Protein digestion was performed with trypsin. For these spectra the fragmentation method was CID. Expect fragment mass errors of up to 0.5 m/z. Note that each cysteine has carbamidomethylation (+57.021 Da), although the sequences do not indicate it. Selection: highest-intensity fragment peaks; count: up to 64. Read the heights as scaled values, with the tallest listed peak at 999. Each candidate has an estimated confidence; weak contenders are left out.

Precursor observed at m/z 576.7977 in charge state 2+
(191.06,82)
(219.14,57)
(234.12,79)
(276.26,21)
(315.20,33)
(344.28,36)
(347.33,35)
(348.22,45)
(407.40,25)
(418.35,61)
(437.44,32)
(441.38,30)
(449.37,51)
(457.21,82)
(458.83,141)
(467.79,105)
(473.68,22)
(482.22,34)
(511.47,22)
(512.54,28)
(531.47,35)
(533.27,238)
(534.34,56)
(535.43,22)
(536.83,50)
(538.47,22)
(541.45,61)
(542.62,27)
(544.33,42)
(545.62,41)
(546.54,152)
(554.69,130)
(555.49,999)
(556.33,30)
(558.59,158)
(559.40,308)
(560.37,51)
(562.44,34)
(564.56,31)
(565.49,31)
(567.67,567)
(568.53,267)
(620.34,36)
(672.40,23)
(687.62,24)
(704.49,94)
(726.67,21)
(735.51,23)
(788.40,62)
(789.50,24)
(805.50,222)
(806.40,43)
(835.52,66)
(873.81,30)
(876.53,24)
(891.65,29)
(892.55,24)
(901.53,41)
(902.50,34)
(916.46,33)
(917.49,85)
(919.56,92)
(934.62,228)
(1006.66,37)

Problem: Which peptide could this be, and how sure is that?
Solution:
1. AFETK(+43.01)DAISK (prob. 0.90)

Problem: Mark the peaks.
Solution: 567.67 = p-H2O^2, 533.27 = y5, 934.62 = y8, 805.50 = y7, 458.83 = y8-H2O^2, 467.79 = y8^2, 704.49 = y6, 919.56 = b8, 917.49 = y8-NH3, 191.06 = a2, 234.12 = y2, 418.35 = y4, 219.14 = b2, 534.34 = y5 isotope, 449.37 = b4, 348.22 = b3, 901.53 = b8-H2O, 1006.66 = b9, 620.34 = b5, 347.33 = y3, 916.46 = y8-H2O, 735.51 = b6

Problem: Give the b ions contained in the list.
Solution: b2, b3, b4, b5, b6, b8 and b9.

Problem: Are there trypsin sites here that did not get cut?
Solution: Zero missed sites.

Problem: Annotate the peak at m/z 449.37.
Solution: The signal at m/z 449.37 is annotated b4: the first 4 residues (AFET), charge 1+.